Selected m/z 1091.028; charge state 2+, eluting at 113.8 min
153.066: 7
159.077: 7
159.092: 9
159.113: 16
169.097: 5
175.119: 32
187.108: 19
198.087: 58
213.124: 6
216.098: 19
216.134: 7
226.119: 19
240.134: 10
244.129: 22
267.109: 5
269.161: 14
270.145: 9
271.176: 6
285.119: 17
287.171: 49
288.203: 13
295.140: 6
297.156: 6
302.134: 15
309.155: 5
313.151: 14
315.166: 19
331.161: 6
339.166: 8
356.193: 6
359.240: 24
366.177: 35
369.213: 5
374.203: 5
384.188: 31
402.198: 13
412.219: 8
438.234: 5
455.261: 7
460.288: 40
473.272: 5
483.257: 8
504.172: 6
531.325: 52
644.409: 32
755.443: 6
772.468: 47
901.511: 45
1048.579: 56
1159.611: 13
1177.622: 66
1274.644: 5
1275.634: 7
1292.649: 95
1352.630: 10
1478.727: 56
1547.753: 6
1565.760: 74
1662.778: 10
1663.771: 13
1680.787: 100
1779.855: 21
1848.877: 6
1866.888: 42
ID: ASGVSVDSWDEFEQLATALR - 99%
PTMs: none; Molecular formula: C95H145N25O34; Intensity explained: 86%; Measured neutral mass: 2180.041 Da; Residues the ladder does not order: A1-S2
Explained peaks:
  175.119 y1
  288.203 y2
  359.240 y3
  460.288 y4
  531.325 y5
  644.409 y6
  772.468 y7
  901.511 y8
  1048.579 y9
  1177.622 y10
  1292.649 y11
  1478.727 y12
  1565.760 y13
  1680.787 y14
  1779.855 y15
  1866.888 y16
  159.077 b2
  216.098 b3
  315.166 b4
  402.198 b5
  271.176 y2-NH3
  755.443 y7-NH3
  1159.611 y10-H2O
  1274.644 y11-H2O
  1547.753 y13-H2O
  1662.778 y14-H2O
  1663.771 y14-NH3
  1848.877 y16-H2O
  198.087 b3-H2O
  297.156 b4-H2O
  384.188 b5-H2O
  483.257 b6-H2O
  287.171 a4
  374.203 a5
  159.113 VS-CO internal
  169.097 VS-H2O internal
  187.108 VS internal
  226.119 SGV-H2O internal
  244.129 SGV internal
  302.134 SVD internal
  331.161 SGVS internal
  504.172 DSWD internal
  159.092 imm W

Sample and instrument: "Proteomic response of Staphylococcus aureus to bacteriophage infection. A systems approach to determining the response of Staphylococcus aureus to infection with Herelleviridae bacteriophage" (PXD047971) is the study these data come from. organism=Staphylococcus aureus. Conditions of this sample: strain: SA191REV (sequence type 239); material: cells; medium: LB. Proteins were cut into peptides with trypsin. The spectra were recorded on Q Exactive HF.